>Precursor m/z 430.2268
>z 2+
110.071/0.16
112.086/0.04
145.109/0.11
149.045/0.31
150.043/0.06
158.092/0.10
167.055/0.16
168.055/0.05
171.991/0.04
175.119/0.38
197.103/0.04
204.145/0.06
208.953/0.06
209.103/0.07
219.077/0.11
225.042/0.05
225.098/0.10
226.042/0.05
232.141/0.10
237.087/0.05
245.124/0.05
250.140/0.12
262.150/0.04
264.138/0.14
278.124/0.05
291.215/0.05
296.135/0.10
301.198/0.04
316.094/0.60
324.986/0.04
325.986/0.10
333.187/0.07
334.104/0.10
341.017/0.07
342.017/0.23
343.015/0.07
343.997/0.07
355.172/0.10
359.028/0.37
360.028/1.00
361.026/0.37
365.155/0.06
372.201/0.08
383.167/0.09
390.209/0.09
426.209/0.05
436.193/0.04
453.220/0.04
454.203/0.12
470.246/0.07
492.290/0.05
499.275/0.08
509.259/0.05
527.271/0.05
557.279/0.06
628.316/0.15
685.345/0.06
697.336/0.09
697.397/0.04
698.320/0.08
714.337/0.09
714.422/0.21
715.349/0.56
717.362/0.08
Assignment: [iTRAQ4plex]-SASHASR
Match probability: 99%
Chemical formula: C31[13C]3H58N13[15N]O12 | Share of listed intensity explained: 27% | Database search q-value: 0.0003 | Protein: Monocarboxylate transporter 2 (Slc16a7, O70451) | Stretches of unproven order: none
Assigned peaks:
immonium H: 110.071
immonium R-NH3: 112.086
whole tag: 145.109
y1-NH3: 158.092
y1: 175.119
a1: 204.145
b1: 232.141
y2-NH3: 245.124
y2: 262.150
b4 2+: 264.138
ASH-H2O internal: 278.124
ASH internal: 296.135
y3: 333.187
b3-H2O: 372.201
SHAS internal: 383.167
b3: 390.209
y4-NH3: 453.220
y4: 470.246
a4: 499.275
b4-H2O: 509.259
b4: 527.271
y5: 557.279
y6: 628.316
b6: 685.345

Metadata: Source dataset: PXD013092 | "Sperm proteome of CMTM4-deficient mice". Source species: Mus musculus. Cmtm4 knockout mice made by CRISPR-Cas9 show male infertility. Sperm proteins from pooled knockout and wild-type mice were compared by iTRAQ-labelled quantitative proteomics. Recorded for this sample: material: sperm; itraq mix: Cmtm4 knockout and wild type. Digest: trypsin. Note that the instrument was Q Exactive.